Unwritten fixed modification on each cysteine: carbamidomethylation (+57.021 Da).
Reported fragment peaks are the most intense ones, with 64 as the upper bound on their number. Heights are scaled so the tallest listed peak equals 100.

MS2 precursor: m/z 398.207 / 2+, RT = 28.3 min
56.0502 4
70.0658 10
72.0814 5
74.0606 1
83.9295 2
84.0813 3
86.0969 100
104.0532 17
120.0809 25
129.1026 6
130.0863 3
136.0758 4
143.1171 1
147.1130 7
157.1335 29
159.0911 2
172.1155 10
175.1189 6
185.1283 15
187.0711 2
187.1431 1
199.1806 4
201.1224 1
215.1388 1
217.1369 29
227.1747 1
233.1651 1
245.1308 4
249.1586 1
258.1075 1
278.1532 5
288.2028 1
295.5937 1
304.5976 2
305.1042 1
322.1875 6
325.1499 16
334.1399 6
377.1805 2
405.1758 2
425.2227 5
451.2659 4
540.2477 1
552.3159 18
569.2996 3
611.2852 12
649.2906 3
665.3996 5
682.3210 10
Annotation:
* 147.11 = y1
* 278.15 = y2
* 425.22 = y3
* 540.25 = y4
* 611.29 = y5
* 682.32 = y6
* 185.13 = b2
* 129.10 = y1-H2O
* 130.09 = y1-NH3
* 157.13 = a2
* 187.07 = int. AD
* 258.11 = int. AAD
* 334.14 = int. ADF
* 405.18 = int. AADF
* 84.08 = imm(K-NH3)
* 86.10 = imm(L/I)
* 104.05 = imm(M)
* 120.08 = imm(F)
Assignment: LAADFMK
Assignment confidence: confident
Modified residues: none
Calculated monoisotopic mass: 794.3997 Da
Cleavages seen: 6 of 6
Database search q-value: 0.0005

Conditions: Sample source (organism): Psylliodes chrysocephalus. Sample details: material: whole body, adult females (pool of 4). Proteolysis was carried out with trypsin. Tandem mass spectra were obtained on Q Exactive by means of HCD fragmentation.